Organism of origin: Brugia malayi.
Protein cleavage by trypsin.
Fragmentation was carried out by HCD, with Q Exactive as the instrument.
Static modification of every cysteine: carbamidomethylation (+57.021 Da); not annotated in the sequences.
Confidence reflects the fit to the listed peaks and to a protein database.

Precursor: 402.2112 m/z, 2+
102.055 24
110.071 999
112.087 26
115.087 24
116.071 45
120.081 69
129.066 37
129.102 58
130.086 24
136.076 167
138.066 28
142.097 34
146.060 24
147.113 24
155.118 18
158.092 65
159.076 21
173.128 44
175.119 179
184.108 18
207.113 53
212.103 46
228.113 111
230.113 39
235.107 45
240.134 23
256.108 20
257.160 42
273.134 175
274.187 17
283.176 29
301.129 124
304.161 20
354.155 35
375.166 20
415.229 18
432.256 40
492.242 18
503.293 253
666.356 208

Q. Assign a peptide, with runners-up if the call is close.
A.
1. HYAGTVR | 99%

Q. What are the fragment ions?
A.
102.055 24 [unknown]
110.071 999 [Imm-H]
112.087 26 [Imm-R-NH3]
115.087 24 [unknown]
116.071 45 [unknown]
120.081 69 [unknown]
129.066 37 [internal AG]
129.102 58 [unknown]
130.086 24 [unknown]
136.076 167 [Imm-Y]
138.066 28 [unknown]
142.097 34 [unknown]
146.060 24 [unknown]
147.113 24 [unknown]
155.118 18 [unknown]
158.092 65 [y1-NH3]
159.076 21 [internal GT]
173.128 44 [unknown]
175.119 179 [y1]
184.108 18 [unknown]
207.113 53 [internal YA-CO]
212.103 46 [internal AGT-H2O]
228.113 111 [unknown]
230.113 39 [internal AGT]
235.107 45 [internal YA]
240.134 23 [unknown]
256.108 20 [unknown]
257.160 42 [y2-NH3]
273.134 175 [a2]
274.187 17 [y2]
283.176 29 [unknown]
301.129 124 [b2]
304.161 20 [unknown]
354.155 35 [b3-H2O]
375.166 20 [unknown]
415.229 18 [y4-NH3]
432.256 40 [y4]
492.242 18 [unknown]
503.293 253 [y5]
666.356 208 [y6]

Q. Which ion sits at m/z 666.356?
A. mz=666.356; ion=y6; description=the last 6 residues (YAGTVR), charge 1+

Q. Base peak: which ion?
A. m/z 110.071, ion Imm-H, the immonium ion of histidine.